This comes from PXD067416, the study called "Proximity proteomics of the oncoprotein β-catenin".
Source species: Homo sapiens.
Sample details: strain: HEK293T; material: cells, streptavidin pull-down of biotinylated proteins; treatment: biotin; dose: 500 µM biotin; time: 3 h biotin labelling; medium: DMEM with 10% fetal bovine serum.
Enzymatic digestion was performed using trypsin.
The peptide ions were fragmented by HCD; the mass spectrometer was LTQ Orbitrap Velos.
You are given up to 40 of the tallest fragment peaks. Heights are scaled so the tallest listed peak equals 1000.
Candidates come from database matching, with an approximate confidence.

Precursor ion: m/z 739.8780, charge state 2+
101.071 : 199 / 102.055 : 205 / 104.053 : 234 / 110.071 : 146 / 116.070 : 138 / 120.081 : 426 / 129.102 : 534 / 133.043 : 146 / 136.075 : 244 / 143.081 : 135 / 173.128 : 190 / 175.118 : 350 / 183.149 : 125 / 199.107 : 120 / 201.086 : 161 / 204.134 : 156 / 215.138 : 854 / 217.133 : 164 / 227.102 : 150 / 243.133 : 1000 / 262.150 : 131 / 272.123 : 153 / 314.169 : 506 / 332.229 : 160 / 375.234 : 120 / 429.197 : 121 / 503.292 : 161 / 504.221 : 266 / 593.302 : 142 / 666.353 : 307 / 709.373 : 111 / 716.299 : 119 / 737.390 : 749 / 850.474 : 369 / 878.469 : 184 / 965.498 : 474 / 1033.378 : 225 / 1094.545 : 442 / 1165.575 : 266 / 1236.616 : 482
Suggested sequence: LEAAEDIAYQLSR [0.99]
PTMs: none; Calculated monoisotopic mass: 1477.7413 Da; Precursor mass error: +0.1 ppm; Backbone bonds with an ion: 11 of 12; Source protein: Prohibitin 1 (PHB1, P35232); Organism: Homo sapiens; Order not shown by the fragments: L1-E2
Marked peaks:
101.071 Imm-Q
102.055 Imm-E
136.075 Imm-Y
143.081 int(AA)
175.118 y(1)
201.086 int(EA)
215.138 a(2)
243.133 b(2)
262.150 y(2)
272.123 int(EAA)
314.169 b(3)
375.234 y(3)
429.197 int(AEDI)
503.292 y(4)
666.353 y(5)
737.390 y(6)
850.474 y(7)
965.498 y(8)
1094.545 y(9)
1165.575 y(10)
1236.616 y(11)